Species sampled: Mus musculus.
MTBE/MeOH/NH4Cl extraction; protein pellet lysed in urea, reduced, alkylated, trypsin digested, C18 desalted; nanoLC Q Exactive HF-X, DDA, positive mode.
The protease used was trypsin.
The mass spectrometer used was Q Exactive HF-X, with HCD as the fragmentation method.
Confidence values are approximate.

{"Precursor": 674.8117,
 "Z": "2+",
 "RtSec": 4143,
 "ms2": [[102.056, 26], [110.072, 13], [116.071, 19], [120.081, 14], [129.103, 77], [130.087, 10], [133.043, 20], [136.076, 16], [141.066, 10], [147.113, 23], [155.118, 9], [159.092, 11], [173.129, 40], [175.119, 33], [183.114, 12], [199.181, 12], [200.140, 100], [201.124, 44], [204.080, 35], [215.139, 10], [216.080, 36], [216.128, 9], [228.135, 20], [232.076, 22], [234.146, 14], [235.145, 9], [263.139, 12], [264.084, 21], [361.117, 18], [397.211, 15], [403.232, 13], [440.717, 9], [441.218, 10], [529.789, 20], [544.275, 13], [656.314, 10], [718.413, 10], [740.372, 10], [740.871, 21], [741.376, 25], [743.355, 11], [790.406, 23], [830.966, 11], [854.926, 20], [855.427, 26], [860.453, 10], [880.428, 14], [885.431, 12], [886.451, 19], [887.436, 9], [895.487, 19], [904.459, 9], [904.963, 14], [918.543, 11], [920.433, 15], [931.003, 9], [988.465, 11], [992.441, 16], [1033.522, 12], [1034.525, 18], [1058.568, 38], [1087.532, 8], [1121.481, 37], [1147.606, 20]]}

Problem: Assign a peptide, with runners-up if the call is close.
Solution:
1) NIEDTTMFYSK, 99%

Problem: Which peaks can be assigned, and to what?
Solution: immonium E = 102.056, immonium F = 120.081, y1-18 = 129.103, y1-17 = 130.087, immonium Y = 136.076, y1 = 147.113, a2 = 200.140, b2 = 228.135, y2 = 234.146, y3 = 397.211, y4 = 544.275, y8 = 992.441, y9 = 1121.481
Apparently also in the isolation window: KEIDQEAAVEVSQLRDPQHDLDR (4+), giving y1 = 175.119, y3 = 403.232, b6 = 743.355, y7 = 880.428, b8 = 885.431